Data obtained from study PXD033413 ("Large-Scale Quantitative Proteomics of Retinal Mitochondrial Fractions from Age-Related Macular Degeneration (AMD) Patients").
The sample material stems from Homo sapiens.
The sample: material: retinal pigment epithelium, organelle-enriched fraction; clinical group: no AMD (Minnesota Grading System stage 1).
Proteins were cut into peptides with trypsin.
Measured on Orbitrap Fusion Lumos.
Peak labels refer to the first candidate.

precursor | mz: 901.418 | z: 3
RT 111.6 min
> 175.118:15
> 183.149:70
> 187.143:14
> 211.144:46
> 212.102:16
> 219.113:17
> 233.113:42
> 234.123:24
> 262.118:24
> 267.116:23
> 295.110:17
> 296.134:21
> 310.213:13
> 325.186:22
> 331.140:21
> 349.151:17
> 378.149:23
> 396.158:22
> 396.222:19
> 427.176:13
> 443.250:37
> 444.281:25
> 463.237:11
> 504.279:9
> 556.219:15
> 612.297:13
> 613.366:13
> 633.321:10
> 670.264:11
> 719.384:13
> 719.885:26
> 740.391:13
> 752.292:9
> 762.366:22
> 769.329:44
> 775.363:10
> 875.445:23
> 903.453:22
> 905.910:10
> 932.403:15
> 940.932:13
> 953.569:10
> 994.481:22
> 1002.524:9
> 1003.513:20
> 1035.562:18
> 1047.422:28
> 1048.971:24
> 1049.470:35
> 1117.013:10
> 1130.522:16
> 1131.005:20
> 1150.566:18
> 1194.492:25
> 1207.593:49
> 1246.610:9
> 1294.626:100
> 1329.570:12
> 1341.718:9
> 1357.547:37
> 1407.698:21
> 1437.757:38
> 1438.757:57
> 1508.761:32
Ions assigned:
233.113,y2
296.134,b3
310.213,int. PIV
325.186,int. PNL
396.222,int. PNLA
427.176,b4
443.250,y4
556.219,b5
612.297,int. PNLASE
670.264,b6
769.329,b7
932.403,b8
940.932,b16 2+
1047.422,b9
1048.971,b18 2+
1049.470,b18 2+ isotope
1194.492,b10
1357.547,b11
1508.761,y13
Possible sequences: {"GTHMENVYDFYKPNLASEYPIVD": "99%"}
Modifications: none | Elemental formula: C123H176N28O39S | Theoretical neutral mass: 2701.2370 Da | Cleavages seen: 13 of 22 | Organism: Homo sapiens | Measured neutral mass: 2701.232 Da | Peptide ends: one end was not made by the enzyme | Residues whose order the peaks leave open: G1-H3, K12-A16, S17-E18, P20-I21, V22-D23